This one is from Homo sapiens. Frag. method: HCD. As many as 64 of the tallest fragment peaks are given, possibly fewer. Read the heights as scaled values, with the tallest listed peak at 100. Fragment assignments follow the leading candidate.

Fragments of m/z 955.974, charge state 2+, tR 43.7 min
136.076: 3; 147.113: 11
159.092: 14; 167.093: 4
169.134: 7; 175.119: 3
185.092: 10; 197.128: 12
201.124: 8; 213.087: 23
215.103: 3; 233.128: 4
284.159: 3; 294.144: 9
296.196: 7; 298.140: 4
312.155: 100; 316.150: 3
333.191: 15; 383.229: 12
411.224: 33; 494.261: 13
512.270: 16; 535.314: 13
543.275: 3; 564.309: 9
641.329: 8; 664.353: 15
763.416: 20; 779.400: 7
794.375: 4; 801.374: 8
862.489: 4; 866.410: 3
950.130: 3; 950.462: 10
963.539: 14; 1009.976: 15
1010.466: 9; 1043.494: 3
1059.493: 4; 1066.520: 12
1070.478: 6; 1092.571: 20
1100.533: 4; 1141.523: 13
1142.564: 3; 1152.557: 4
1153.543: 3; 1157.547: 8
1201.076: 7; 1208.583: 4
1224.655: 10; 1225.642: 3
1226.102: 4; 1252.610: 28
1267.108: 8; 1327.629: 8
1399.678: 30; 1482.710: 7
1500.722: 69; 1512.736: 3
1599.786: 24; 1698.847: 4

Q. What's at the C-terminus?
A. K = lysine.

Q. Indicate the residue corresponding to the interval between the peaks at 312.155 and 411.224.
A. Taking the difference yields 99.069, in agreement with valine (V), residue mass 99.068.

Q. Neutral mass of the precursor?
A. By the relation M = (m/z − 1.00728) × 2, M is 1909.933 Da.

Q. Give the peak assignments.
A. 147.11 y1+; 169.13 int PV-CO; 185.09 a2+; 197.13 int PV; 201.12 int VT; 213.09 b2+; 284.16 a3+; 294.14 b3-H2O+; 296.20 int PVV; 312.16 b3+; 383.23 a4+; 411.22 b4+; 494.26 b5-H2O+; 512.27 b5+; 535.31 y5+; 641.33 b6-H2O+; 664.35 y6+; 763.42 y7+; 862.49 y8+; 963.54 y9+; 1092.57 y10+; 1252.61 y11+; 1399.68 y12+; 1482.71 y13-H2O+; 1500.72 y13+; 1599.79 y14+; 1698.85 y15+

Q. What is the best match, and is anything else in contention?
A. DPVVTFC[+57.0215]ETVVETSSLK [99%]

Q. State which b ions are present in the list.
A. b2, b3, b4 and b5.

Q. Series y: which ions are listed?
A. y1, y5, y6, y7, y8, y9, y10, y11, y12, y13, y14 and y15.

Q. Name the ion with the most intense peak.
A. The m/z 312.155 peak is b3+, meaning the first 3 residues (DPV), charge 1+.

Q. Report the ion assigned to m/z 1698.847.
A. The signal at m/z 1698.847 is annotated y15+: the last 15 residues (VVTFCETVVETSSLK), charge 1+.